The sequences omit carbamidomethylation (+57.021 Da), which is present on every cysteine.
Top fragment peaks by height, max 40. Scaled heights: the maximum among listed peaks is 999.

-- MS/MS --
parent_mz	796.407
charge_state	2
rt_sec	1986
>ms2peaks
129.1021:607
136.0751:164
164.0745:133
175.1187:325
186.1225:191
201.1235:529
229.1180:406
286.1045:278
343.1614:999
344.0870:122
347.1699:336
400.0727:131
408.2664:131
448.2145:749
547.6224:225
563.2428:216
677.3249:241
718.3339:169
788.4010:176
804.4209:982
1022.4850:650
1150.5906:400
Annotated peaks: y1+ at 175.1187, y4+ at 448.2145, y5+ at 563.2428, y7+ at 804.4209, y8+ at 1022.4850, y9+ at 1150.5906, b2+ at 229.1180, b3+ at 343.1614, b6+ at 788.4010, a2+ at 201.1235, internal KW(+31.99) at 347.1699
What it could be:
- DINVKW(+31.99)KIDGSER (prob. 0.90)
Modifications: dioxidation on W6
Calculated monoisotopic mass: 1590.8002 Da
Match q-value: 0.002
Measured neutral mass: 1590.799 Da
Residues the ladder does not order: D1-I2, K7-I8, G10-E12

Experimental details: Species sampled: Arabidopsis thaliana. Sample details: treatment: bait: anti-FLAG immunoprecipitation; extract: anti-FLAG immunoprecipitate. The proteins had been digested by trypsin. Mass spectrometer: Q Exactive. Fragmentation method: HCD.